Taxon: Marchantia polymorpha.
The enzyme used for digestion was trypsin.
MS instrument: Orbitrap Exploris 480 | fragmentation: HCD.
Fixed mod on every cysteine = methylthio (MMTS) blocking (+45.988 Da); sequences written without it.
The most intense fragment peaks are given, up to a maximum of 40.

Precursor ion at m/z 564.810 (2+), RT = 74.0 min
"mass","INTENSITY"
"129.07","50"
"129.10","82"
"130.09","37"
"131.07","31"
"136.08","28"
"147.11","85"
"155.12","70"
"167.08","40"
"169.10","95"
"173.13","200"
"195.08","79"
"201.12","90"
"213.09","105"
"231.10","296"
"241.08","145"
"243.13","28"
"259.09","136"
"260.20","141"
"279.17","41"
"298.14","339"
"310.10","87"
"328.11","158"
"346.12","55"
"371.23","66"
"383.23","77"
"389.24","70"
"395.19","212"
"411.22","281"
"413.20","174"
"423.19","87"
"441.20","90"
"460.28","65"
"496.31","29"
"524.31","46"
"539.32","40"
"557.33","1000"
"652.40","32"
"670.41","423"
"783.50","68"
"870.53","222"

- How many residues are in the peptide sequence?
  Number of residues: 10.

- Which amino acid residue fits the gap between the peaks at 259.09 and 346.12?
  Difference 87.03, in line with serine (S) (residue mass 87.03).

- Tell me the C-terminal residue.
  Lysine, i.e. K.

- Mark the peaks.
  * 129.10 = y1-H2O
* 130.09 = y1-NH3
* 147.11 = y1
* 169.10 = internal PA
* 173.13 = internal SI-CO
* 201.12 = internal SI
* 231.10 = a2
* 241.08 = b2-H2O
* 243.13 = internal EL
* 259.09 = b2
* 260.20 = y2
* 279.17 = y5++
* 298.14 = internal PAE
* 328.11 = b3-H2O
* 346.12 = b3
* 371.23 = y3-H2O
* 389.24 = y3
* 411.22 = internal LPAE
* 441.20 = b4-H2O
* 460.28 = y4
* 539.32 = y5-H2O
* 557.33 = y5
* 652.40 = y6-H2O
* 670.41 = y6
* 783.50 = y7
* 870.53 = y8

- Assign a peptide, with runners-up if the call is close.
  EESILPAELK
Conf.: 0.99

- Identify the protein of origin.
  Uncharacterized protein (Mp_7g08290, A0AAF6BXD1), residues 69 to 78; it is shared, with other genes numbering 1.

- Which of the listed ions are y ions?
  y1, y2, y3, y4, y5, y6, y7 and y8.